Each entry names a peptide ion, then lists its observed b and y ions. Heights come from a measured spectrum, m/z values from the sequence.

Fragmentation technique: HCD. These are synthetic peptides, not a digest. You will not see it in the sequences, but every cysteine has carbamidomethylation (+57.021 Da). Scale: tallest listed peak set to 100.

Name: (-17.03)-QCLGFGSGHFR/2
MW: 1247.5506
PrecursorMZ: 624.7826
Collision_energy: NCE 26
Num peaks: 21
175.119 9 y1
272.070 30 b2
322.187 14 y2
330.664 3 y6++
385.154 32 b3
404.198 15 y7++
432.709 24 y8++
442.175 60 b4
459.246 6 y3
489.251 22 y9++
516.268 16 y4
569.267 1 y10++
589.244 8 b5
603.300 18 y5
646.265 5 b6
660.321 100 y6
807.390 24 y7
864.411 47 y8
927.378 7 b9
977.495 8 y9
1074.446 4 b10

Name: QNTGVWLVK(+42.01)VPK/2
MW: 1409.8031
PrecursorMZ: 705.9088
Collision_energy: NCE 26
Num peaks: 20
147.113 4 y1
243.109 20 b2
244.166 55 y2
343.234 14 y3
344.156 8 b3
401.178 4 b4
456.289 4 y7++
500.246 8 b5
513.340 24 y4
612.408 33 y5
686.326 2 b6
725.492 36 y6
799.410 2 b7
898.478 3 b8
911.571 100 y7
1010.640 11 y8
1067.661 25 y9
1167.652 4 b10
1168.709 26 y10
1282.752 4 y11

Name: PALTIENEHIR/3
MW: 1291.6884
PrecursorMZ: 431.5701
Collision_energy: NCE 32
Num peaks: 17
169.097 47 b2
175.119 70 y1
213.135 6 y3++
282.181 15 b3
288.203 23 y2
334.677 6 y5++
383.229 16 b4
399.199 4 y6++
425.262 36 y3
455.741 8 y7++
506.265 13 y8++
554.305 22 y4
562.807 4 y9++
668.347 58 y5
797.390 100 y6
910.474 38 y7
1011.522 34 y8

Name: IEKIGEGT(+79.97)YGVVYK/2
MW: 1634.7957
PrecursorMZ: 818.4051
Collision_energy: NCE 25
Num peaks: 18
147.113 10 y1
243.134 12 b2
310.176 28 y2
371.229 24 b3
409.245 15 y3
484.313 48 b4
541.334 5 b5
670.377 25 b6
697.342 100 y12++
761.863 11 y13++
909.412 4 y7
966.433 47 y8
1095.476 9 y9
1152.497 87 y10
1265.581 51 y11
1326.634 23 b12
1393.676 4 y12
1489.697 7 b13

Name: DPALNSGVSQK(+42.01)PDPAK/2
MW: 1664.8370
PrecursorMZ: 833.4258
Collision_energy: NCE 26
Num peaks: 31
147.113 4 y1
213.087 16 b2
218.150 2 y2
284.124 100 b3
315.203 35 y3
397.208 43 b4
430.230 3 y4
511.251 26 b5
527.282 55 y5
570.288 2 b11++
578.304 1 y11++
598.283 20 b6
635.325 2 y12++
655.305 6 b7
691.867 9 y13++
697.388 19 y6
727.386 3 y14++
754.373 17 b8
775.912 11 y15++
841.405 6 b9
912.479 61 y8
969.464 4 b10
1011.547 14 y9
1068.568 42 y10
1139.569 16 b11
1155.600 47 y11
1236.622 1 b12
1269.643 86 y12
1351.649 5 b13
1382.727 15 y13
1453.765 6 y14

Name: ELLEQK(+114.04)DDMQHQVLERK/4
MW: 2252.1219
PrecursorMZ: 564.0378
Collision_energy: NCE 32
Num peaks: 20
147.113 9 y1
243.134 63 b2
303.214 14 y2
386.737 9 y6++
432.257 14 y3
455.267 26 y7++
519.296 14 y8++
545.341 41 y4
547.611 23 y12+++
584.816 31 y9++
590.297 26 y13+++
633.311 19 y14+++
642.330 48 y10++
644.409 52 y5
671.006 25 y15+++
699.843 100 y11++
772.468 58 y6
820.912 28 y12++
884.942 11 y13++
909.526 31 y7

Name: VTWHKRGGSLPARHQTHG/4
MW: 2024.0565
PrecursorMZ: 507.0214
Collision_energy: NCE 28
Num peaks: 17
201.123 12 b2
213.098 10 y2
314.146 2 y3
404.732 3 b6++
452.231 4 y8++
458.576 6 y13+++
461.754 1 b8++
501.275 31 y14+++
528.627 1 b14+++
546.961 37 y15+++
571.313 4 b15+++
604.996 13 b16+++
608.987 96 y16+++
609.310 100 y12++
642.670 69 y17+++
645.857 4 b12++
903.454 2 y8

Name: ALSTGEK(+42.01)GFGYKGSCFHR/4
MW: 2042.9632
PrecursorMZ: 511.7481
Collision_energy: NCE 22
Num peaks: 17
185.128 26 b2
272.160 5 b3
420.198 1 y10+++
439.205 2 y11+++
446.216 1 y7++
495.907 6 y12+++
538.921 2 y13+++
556.259 12 y9++
557.928 29 y14+++
591.611 30 y15+++
620.621 100 y16+++
629.793 5 y10++
658.304 27 y11++
743.356 8 y12++
763.330 2 y6
807.878 3 y13++
836.388 26 y14++

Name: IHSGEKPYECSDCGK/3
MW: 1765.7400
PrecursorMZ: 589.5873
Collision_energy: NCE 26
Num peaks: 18
204.134 1 y2
251.150 42 b2
338.182 4 b3
364.165 9 y3
456.732 2 b8++
521.254 2 b9++
524.246 1 b5
558.210 7 y9++
566.224 2 y5
622.258 3 y10++
652.341 1 b6
702.298 5 b12++
715.290 9 y12++
726.255 4 y6
758.806 100 y13++
827.335 3 y14++
855.297 2 y7
1115.413 7 y9

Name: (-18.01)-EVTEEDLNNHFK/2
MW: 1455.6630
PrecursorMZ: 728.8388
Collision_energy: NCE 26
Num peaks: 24
147.113 26 y1
211.108 7 b2
294.181 45 y2
312.155 71 b3
431.240 27 y3
441.198 38 b4
444.222 4 y7++
508.743 23 y8++
545.283 26 y4
570.241 18 b5
573.265 30 y9++
623.789 96 y10++
659.326 57 y5
673.323 3 y11++
685.268 23 b6
772.410 50 y6
798.352 5 b7
887.437 100 y7
1016.480 84 y8
1026.438 5 b9
1145.522 29 y9
1163.496 17 b10
1246.570 7 y10
1310.565 11 b11

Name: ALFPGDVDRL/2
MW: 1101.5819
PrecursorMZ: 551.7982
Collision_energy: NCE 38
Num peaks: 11
132.102 2 y1
185.128 31 b2
288.203 20 y2
386.203 51 y7++
403.230 5 y3
459.738 1 y8++
502.298 30 y4
617.325 16 y5
674.347 67 y6
771.400 100 y7
918.468 12 y8

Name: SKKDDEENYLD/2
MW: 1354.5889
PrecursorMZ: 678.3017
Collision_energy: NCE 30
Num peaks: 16
134.045 4 y1
216.134 19 b2
247.129 70 y2
344.229 5 b3
410.192 8 y3
416.688 5 b7++
459.256 10 b4
473.709 36 b8++
555.241 90 b9++
574.283 20 b5
611.783 49 b10++
703.326 12 b6
832.368 23 b7
946.411 65 b8
1109.475 100 b9
1140.469 6 y9

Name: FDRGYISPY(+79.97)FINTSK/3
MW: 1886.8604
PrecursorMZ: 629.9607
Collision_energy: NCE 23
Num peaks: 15
234.145 1 y2
335.193 1 y3
420.206 4 b7++
449.235 2 y4
525.239 100 y8++
562.320 1 y5
568.755 32 y9++
590.247 2 b9++
639.289 3 b5
709.388 3 y6
752.373 17 b6
839.405 35 b7
952.418 3 y7
1049.470 13 y8
1136.502 2 y9

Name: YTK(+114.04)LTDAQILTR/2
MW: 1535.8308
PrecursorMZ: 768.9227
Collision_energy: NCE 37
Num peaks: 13
175.119 17 y1
265.118 3 b2
276.167 7 y2
389.251 12 y3
502.335 8 y4
507.256 9 b3
630.393 10 y5
701.430 55 y6
816.457 31 y7
917.505 100 y8
1030.589 89 y9
1272.727 17 y10
1373.775 3 y11